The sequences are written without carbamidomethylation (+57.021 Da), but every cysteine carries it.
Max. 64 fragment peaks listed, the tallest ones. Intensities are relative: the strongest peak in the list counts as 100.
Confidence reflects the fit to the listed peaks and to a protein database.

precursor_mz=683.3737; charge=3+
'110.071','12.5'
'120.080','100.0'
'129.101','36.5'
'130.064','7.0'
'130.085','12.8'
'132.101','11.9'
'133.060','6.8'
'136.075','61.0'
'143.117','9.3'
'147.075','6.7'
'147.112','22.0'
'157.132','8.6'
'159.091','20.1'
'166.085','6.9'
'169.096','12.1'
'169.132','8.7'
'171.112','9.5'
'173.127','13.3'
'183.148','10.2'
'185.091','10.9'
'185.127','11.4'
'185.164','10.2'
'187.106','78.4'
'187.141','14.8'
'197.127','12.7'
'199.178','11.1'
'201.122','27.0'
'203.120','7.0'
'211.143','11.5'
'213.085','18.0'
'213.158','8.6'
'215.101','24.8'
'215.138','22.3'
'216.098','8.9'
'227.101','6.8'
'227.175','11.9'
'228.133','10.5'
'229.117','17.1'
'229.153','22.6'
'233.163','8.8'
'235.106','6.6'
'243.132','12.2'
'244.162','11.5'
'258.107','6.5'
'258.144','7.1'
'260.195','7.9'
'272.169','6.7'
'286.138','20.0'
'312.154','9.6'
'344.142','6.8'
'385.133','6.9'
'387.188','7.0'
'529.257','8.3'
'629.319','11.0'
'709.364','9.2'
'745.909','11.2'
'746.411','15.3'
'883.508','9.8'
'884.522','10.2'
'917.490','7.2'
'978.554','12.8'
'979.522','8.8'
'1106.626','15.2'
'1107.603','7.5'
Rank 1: DVETLGDLVQFNKTDLLK - 0.90
Precursor mass error: +7.6 ppm
Intensity explained: 39%
Bonds covered: 7 of 17
Precursor neutral mass: 2047.099 Da
Cleavage: one end was not made by the enzyme
Annotated peaks: y1 147.112; y2 260.195; y3²⁺ 187.141; y8 978.554; y13²⁺ 745.909; y16²⁺ 917.490; b2 215.101; b3 344.142; y1-H2O 129.101; y1-NH3 130.085; a2 187.106; internal-LGD 286.138; internal-TLGD 387.188; immonium F 120.080; y13²⁺+i 746.411

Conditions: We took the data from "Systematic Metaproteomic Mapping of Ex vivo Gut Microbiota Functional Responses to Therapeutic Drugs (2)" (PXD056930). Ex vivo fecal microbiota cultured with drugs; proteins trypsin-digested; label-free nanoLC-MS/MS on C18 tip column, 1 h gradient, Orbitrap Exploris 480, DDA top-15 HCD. Sample details: organism: human gut metagenome; material: feces (ex vivo cultured gut microbiota). Proteins were digested with trypsin. Acquisition details: instrument Orbitrap Exploris 480, fragmentation HCD.